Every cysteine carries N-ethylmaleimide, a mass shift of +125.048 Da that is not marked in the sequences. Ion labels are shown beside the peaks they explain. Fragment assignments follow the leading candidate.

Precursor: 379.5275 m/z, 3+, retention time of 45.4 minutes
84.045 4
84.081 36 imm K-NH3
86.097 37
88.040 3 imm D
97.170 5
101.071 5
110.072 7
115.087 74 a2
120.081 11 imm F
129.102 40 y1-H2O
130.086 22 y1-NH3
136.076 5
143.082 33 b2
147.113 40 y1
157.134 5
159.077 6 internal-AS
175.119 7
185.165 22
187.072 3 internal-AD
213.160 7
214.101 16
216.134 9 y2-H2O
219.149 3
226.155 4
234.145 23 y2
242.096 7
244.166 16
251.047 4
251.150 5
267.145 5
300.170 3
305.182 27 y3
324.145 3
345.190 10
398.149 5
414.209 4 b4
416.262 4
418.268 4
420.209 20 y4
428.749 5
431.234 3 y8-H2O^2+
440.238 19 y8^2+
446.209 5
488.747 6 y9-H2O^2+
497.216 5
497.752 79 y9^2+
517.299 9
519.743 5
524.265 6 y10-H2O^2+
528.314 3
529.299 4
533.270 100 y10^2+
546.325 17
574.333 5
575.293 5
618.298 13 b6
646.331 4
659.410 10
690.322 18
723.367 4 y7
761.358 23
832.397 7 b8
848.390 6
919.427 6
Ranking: {"AADRFGVDASK": "99%"}
Mods: none; Molecular formula: C48H77N15O17; Theoretical neutral mass: 1135.5622 Da; Explained intensity: 64%; Bond coverage: 9 of 10; Taxon: Drosophila melanogaster; Measured neutral mass: 1135.561 Da

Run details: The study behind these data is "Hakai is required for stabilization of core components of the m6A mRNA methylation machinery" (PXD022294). The sample was sourced from Drosophila melanogaster. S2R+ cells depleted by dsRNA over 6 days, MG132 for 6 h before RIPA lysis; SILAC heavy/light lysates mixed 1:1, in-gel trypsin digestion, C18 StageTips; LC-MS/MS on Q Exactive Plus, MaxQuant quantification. The sample: strain: S2R+; material: cells; genotype: control knockdown (lacZ dsRNA). Protein digestion was performed with trypsin. Note that the data were acquired on Q Exactive Plus with HCD fragmentation.